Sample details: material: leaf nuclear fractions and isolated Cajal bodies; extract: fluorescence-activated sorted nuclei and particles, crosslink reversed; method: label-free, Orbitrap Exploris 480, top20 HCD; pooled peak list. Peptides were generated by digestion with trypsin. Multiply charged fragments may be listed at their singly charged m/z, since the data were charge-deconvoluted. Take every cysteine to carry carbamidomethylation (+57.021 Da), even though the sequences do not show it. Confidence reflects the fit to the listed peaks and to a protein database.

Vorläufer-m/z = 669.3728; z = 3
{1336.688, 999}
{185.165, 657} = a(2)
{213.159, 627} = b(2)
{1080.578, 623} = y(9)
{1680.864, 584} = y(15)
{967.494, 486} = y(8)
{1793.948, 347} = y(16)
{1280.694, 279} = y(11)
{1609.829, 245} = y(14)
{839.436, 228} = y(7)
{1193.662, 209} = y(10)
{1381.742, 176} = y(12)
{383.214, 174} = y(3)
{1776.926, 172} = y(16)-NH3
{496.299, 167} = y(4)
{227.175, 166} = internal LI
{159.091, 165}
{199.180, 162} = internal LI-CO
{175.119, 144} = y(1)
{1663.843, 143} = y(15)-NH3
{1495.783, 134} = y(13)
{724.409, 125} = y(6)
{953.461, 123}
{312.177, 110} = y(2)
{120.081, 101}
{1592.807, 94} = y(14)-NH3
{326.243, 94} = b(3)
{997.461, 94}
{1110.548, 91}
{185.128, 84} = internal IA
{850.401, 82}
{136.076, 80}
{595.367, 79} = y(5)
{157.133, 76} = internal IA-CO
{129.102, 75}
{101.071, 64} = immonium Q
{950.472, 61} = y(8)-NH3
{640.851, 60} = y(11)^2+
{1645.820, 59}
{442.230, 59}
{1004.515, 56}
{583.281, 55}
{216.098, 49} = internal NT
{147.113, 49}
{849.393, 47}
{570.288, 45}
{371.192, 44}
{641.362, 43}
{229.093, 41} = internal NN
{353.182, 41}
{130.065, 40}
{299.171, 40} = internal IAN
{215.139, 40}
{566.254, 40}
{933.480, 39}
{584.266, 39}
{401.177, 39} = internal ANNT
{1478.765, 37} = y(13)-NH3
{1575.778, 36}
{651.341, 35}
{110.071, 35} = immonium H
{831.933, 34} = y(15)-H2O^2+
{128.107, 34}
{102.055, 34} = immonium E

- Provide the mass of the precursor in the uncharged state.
  2005.097 Da, calculated as (m/z − 1.00728) × 3.

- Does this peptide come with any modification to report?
  No, none to report.

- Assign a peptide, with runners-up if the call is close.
  VLIANNTSIIQDEVLAHR
Certainty: very strong, 99%
Other candidates: none found

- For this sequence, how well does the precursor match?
  The expected m/z is 669.3725, making the error +0.5 ppm.

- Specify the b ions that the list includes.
  b2 and b3.

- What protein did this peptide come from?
  DNA-directed RNA polymerases I and III subunit RPAC1 (LOC104238376, A0A1U7XN24, Nicotiana sylvestris), residues 134 to 151 (other genes whose proteins hold it: 2).